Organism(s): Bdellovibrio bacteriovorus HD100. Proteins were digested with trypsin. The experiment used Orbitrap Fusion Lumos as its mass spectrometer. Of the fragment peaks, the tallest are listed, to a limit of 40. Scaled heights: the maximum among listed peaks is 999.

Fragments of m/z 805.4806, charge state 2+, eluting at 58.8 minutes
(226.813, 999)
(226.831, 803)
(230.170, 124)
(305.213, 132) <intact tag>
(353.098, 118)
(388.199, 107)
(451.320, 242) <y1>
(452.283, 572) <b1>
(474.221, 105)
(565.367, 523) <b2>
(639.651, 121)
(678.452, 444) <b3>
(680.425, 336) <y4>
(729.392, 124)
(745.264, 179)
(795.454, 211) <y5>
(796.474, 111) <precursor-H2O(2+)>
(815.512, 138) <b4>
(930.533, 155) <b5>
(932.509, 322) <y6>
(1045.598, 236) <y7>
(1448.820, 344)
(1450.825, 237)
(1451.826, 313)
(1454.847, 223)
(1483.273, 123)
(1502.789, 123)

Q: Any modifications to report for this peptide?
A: Yes, list a TMTpro tag on the N-terminus and a TMTpro tag on K9.

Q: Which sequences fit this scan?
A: (+304.21)-FIIHDASAK(+304.21)
ID confidence: 0.99

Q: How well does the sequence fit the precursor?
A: Error in ppm: -1.1 (calculated m/z 805.4815).

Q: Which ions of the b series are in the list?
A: b1, b2, b3, b4 and b5.

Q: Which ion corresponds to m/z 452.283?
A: The peak at m/z 452.283 is assigned to b1, which represents the first residue (F), charge 1+.